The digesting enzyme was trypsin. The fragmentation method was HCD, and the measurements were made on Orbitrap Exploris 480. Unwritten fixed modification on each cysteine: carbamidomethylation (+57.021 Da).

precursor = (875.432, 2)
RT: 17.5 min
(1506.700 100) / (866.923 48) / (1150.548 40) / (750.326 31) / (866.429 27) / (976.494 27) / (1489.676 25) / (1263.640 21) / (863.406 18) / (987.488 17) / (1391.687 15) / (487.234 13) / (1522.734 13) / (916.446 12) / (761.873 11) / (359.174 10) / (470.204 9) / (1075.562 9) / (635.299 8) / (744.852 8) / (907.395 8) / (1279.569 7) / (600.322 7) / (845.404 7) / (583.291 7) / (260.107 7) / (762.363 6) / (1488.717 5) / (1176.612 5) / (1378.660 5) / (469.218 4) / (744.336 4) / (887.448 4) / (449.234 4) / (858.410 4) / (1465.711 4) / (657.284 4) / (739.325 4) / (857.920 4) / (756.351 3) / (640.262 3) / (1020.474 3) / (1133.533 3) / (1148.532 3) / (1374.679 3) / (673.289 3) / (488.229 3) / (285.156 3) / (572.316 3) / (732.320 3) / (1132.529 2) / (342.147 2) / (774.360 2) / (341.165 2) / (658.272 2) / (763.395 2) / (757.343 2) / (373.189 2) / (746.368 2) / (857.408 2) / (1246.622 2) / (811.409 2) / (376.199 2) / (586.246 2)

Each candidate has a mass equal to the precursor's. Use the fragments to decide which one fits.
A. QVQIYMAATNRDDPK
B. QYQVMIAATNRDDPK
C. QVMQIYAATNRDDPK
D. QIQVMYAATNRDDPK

It is C, QVMQIYAATNRDDPK.

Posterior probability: 99%
Fragment annotation: internal-MQ (260.11) | b3-H2O+ (341.17) | b3-NH3+ (342.15) | b3+ (359.17) | internal-MQI (373.19) | b4-H2O+ (469.22) | b4-NH3+ (470.20) | b4+ (487.23) | b5-NH3+ (583.29) | b5+ (600.32) | b13-H2O++ (744.85) | b6-NH3+ (746.37) | y13++ (761.87) | b6+ (763.40) | y14++ (811.41) | y7+ (845.40) | parent-H2O++ (866.43) | parent-NH3++ (866.92) | b8-H2O+ (887.45) | y8+ (916.45) | y9+ (987.49) | y10-H2O+ (1132.53) | y10-NH3+ (1133.53) | y10+ (1150.55) | y11-NH3+ (1246.62) | y11+ (1263.64) | y12-NH3+ (1374.68) | b12+ (1391.69) | b13-H2O+ (1488.72) | b13-NH3+ (1489.68) | b13+ (1506.70) | y13+ (1522.73)